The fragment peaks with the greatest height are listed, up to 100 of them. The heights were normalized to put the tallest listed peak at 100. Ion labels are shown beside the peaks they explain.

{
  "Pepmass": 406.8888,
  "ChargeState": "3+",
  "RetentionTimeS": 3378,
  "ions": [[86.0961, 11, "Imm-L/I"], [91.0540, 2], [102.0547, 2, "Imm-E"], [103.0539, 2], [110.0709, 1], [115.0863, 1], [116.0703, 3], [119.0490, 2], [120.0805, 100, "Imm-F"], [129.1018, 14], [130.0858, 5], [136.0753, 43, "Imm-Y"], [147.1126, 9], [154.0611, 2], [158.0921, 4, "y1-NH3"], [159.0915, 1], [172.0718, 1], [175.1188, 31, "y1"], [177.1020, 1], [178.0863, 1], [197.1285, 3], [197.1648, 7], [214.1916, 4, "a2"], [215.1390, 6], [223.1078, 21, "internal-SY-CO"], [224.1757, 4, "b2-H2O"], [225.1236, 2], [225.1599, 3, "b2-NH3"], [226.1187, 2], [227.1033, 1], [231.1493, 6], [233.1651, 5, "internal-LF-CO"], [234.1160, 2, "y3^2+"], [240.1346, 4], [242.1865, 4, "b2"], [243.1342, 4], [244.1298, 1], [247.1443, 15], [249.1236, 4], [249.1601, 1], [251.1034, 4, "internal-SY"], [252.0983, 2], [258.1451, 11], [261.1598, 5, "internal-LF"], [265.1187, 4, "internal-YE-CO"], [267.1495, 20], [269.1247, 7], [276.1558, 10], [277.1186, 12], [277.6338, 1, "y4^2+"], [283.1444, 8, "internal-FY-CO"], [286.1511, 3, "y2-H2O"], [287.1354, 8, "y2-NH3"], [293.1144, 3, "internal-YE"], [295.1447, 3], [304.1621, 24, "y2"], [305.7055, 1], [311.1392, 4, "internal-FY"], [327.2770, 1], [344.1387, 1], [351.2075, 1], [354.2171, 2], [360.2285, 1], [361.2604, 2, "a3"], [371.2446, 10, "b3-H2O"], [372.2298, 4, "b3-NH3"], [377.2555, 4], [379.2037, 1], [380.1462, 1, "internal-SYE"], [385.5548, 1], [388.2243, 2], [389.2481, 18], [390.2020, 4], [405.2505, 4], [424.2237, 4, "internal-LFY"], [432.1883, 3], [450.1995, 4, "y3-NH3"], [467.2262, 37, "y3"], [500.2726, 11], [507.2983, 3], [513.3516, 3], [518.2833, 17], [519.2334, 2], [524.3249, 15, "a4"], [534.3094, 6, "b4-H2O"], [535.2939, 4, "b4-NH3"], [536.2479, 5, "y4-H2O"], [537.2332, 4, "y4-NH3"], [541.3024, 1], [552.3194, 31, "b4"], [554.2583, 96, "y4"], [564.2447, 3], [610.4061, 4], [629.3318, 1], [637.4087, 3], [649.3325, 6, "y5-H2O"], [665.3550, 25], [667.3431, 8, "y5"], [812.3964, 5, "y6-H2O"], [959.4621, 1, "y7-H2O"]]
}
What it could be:
#1 KLFYLSYER (prob. 99%)
Modifications: none; Chemical formula: C59H87N13O15; Calculated monoisotopic mass: 1217.6445 Da; Mass error: +0.1 ppm; Share of listed intensity explained: 65%; Bond coverage: 6 of 8; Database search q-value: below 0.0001; From protein: Long chain acyl-CoA synthetase 9 (KIW84_061175, A0A9D5A3T3); Protein positions: 375-383; Stretches of unproven order: K1-L2, F3-Y4

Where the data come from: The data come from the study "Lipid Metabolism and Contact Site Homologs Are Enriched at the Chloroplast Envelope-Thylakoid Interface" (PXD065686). Origin (species): Lathyrus oleraceus. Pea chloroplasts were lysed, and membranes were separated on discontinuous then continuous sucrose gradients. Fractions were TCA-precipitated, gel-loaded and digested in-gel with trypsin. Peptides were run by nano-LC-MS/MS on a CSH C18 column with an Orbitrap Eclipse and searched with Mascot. Digestion: trypsin. The instrument used was Orbitrap Eclipse.